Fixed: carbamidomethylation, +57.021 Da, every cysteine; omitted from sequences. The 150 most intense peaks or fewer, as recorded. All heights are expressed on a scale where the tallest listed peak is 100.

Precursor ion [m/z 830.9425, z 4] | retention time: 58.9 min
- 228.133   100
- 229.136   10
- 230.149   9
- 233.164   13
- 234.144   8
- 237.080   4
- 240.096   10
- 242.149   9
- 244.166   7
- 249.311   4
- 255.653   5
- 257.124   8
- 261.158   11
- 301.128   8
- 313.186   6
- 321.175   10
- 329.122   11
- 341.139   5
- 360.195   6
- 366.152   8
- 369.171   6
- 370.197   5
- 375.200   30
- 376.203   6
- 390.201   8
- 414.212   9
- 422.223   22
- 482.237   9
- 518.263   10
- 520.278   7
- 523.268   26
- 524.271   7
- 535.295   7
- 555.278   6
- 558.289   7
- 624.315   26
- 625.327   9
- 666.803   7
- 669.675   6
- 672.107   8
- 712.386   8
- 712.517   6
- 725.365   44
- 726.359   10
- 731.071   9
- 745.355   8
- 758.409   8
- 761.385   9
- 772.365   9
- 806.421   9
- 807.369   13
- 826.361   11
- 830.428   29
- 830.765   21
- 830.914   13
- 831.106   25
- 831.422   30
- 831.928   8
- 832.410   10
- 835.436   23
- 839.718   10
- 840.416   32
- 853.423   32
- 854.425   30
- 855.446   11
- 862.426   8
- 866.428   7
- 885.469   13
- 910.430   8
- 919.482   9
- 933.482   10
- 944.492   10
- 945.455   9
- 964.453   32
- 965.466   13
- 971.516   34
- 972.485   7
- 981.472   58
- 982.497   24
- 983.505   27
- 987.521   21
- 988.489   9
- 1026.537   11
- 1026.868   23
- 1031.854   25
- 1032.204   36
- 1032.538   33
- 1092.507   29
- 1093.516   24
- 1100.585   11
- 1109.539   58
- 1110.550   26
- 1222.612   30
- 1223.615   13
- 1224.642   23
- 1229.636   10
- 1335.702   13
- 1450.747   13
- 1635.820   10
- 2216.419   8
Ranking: {"VQFLEQQNKVLETKWNLLQQQTTTTSSK": "99%"}
Mods: none
Chemical formula: C146H238N40O48
Mass error: -0.1 ppm
Matched intensity: 52%
Bond coverage: 16 of 27
Taxon: Homo sapiens
Observed mass: 3319.741 Da
Order not shown by the fragments: V1-Q2, L4-Q7, N8-K9, V10-K14, W15-N16, S27-K28
Peak identities: y2 at 234.144, y3 at 321.175, y4 at 422.223, y5 at 523.268, y6 at 624.315, y7 at 725.365, y8 at 853.423, y9 at 981.472, y10 at 1109.539, y10^2 at 555.278, y11 at 1222.612, y12 at 1335.702, y14 at 1635.820, y21^2 at 1224.642, y26^3 at 1031.854, b2 at 228.133, b3 at 375.200, b9^2 at 558.289, b23^3 at 933.482, y9-NH3 at 964.453, y9-H2O^2 at 482.237, y10-NH3 at 1092.507, y17-H2O^2 at 988.489, b7-H2O at 855.446, int. TK at 230.149, int. FL-CO at 233.164, int. LQ at 242.149, int. QQ at 257.124, int. FL at 261.158, int. WN at 301.128, int. FLE at 390.201, int. WNL at 414.212, b2 13C at 229.136, b3 13C at 376.203, y5 13C at 524.271, y8 13C at 854.425, y10-NH3 13C at 1093.516, y10 13C at 1110.550, y11 13C at 1223.615

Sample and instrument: The sample originates from Homo sapiens. Digestion was done with trypsin. Fragmentation mode: HCD.